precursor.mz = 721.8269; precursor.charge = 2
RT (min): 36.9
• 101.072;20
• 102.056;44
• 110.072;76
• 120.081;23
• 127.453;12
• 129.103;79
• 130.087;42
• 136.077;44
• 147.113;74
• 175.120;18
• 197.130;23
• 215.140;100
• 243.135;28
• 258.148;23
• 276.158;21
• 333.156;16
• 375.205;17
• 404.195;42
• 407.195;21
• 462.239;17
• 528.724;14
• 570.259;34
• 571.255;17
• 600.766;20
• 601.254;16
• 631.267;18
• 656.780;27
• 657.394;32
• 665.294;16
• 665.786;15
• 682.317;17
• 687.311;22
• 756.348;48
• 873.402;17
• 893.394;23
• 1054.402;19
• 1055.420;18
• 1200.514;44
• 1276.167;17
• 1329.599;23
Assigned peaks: 147.113: y(1) +K, 276.158: y(2) +E, 407.195: y(3) +M, 570.259: y(4) +Y, 756.348: y(5) +W, 893.394: y(6) +H, 528.724: y(7)++ +Y, 1200.514: y(9) +GS, 600.766: y(9)++, 665.294: y(10)++ +E, 243.135: b(2) +LE, 687.311: b(6), 873.402: b(7) +W, 129.103: y(1)-H2O, 130.087: y(1)-NH3, 258.148: y(2)-H2O, 656.780: y(10)-NH3++, 215.140: a(2), 102.056: Imm-E, 110.072: Imm-H, 136.077: Imm-Y
Putative peptide: LEGSYHWYMEK
How sure: secure, 99%
Competing matches: none close
Calculated mass: 1441.6336 Da | Precursor mass error: +3.9 ppm | Species: Saccharomyces cerevisiae | Stretches of unproven order: G3-S4

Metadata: Sample origin: Saccharomyces cerevisiae. Sample conditions: material: mitochondria; genotype: fmp40 deletion; method: Orbitrap Exploris 480, DDA positive mode. The protease here was trypsin. Fragmentation = HCD.